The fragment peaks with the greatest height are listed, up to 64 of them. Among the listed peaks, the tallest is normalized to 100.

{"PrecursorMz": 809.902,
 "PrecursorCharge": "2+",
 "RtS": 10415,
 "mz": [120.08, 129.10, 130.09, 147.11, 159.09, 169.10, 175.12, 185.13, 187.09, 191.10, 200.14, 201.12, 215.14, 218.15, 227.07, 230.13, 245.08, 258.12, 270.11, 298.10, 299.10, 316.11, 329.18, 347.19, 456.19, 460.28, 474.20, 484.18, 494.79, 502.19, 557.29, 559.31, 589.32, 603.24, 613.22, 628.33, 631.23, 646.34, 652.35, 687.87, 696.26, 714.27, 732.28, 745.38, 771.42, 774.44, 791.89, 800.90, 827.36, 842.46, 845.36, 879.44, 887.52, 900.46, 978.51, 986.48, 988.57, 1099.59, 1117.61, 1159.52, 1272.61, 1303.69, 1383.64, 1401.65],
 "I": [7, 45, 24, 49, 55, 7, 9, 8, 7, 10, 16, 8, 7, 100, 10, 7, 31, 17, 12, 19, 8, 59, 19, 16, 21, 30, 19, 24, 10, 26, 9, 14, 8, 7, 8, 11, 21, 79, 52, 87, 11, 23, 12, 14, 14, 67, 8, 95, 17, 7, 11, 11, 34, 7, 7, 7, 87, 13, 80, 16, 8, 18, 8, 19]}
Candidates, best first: unidentified
Measured neutral mass: 1617.789 Da

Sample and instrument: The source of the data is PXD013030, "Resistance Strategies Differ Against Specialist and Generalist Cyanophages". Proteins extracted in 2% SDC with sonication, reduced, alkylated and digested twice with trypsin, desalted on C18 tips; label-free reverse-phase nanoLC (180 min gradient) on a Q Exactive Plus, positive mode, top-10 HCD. The sample: organism: Synechococcus; treatment: cyanophage infection. Protease used: trypsin. For these spectra the fragmentation method was HCD.